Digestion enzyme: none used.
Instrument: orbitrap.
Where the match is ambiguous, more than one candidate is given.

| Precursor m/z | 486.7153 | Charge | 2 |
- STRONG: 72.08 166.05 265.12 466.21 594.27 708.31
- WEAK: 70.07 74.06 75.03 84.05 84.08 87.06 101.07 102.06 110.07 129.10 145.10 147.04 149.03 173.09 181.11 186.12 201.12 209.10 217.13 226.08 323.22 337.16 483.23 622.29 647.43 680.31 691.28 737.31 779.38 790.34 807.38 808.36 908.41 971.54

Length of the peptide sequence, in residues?
9 amino acid residues.

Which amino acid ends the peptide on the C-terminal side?
M, methionine.

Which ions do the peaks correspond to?
- y1 +M[Oxidation], 166.05
- y2 +V, 265.12
- b2 +HA, 209.10
- b4 +GA, 337.16
- b5 +E, 466.21
- b6 +Q, 594.27
- b7 +N, 708.31
- b8 +V, 807.38
- y2-64, 201.12
- b7-17, 691.28
- a2, 181.11
- a7, 680.31
- a8, 779.38
- imm(V), 72.08
- imm(E-18), 84.05
- imm(N), 87.06
- imm(Q), 101.07
- imm(E), 102.06
- imm(H), 110.07

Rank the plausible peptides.
HAGAEQNVM[Oxidation]
Probability: 99%
Alternatives: none close

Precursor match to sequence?
The deviation from the calculated m/z of 486.7138 is +3.0 ppm.